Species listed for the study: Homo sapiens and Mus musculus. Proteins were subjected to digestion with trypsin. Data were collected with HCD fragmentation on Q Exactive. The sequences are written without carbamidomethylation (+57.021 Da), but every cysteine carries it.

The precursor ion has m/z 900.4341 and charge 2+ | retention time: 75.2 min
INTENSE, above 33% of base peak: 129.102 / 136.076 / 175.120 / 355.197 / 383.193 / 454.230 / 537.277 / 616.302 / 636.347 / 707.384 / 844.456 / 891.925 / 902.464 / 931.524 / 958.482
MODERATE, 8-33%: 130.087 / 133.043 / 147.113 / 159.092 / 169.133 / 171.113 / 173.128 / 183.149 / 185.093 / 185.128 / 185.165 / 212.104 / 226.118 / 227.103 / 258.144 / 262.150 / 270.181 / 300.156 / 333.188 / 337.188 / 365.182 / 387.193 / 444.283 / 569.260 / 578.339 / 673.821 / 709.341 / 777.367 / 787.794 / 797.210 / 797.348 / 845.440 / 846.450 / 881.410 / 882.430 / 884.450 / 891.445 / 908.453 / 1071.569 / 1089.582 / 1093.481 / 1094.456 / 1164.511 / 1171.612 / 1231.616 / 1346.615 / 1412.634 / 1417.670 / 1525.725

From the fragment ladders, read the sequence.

Precursor m/z 900.4341 at 2+ works out to 1798.854 Da neutral mass.

We read the y series from the C-terminus, starting from water plus a proton (19.018):
y1 175.120: +156.102 = R
y2 262.150: +87.030 = S
y3 333.188: +71.038 = A
y5 537.277: +204.089 = possibly F + G (order not shown)
y6 636.347: +99.070 = V
y7 707.384: +71.037 = A
y8 844.456: +137.072 = H
y9 958.482: +114.026 = N
y10 1071.569: +113.087 = L/I
y11 1231.616: +160.047 = C(+57.02)
y13 1417.670: +186.054 = possibly A + D, or E + G (order not shown)
MH+ minus the last y ion: 382.19 = an unresolved gap

Start at 1.007 (a proton) and follow the b series from the N-terminus:
b(n) 383.193: +382.186 = an unresolved gap
b(n) 454.230: +71.037 = A
b(n) 569.260: +115.030 = D
b(n) 1093.481: +524.221 = an unresolved gap
b(n) 1164.511: +71.030 = A

From these steps alone: <gap 382.186>ADCLNHAV<gap 204.089>ASR. Mass does not tell L from I, so L stands for either.

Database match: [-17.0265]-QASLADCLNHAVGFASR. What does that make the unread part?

382.186 Da is [-17.0265]-QASL, whose residues add up to 382.185.
204.089 Da is GF, whose residues add up to 204.090.
Total: 1798.842 Da calculated, 1798.854 Da from the precursor.

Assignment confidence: almost certain, 99%
Annotation: 175.120 y1, 262.150 y2, 333.188 y3, 537.277 y5, 636.347 y6, 707.384 y7, 844.456 y8, 958.482 y9, 1071.569 y10, 1231.616 y11, 616.302 y11²⁺, 1346.615 y12, 673.821 y12²⁺, 1417.670 y13, 709.341 y13²⁺, 383.193 b4, 454.230 b5, 569.260 b6, 1093.481 b10, 1164.511 b11, 365.182 b4-H2O, 355.197 a4, 891.925 p-NH3²⁺, 171.113 AV internal, 185.128 LA internal, 300.156 LAD internal, 133.043 imm(C(cam))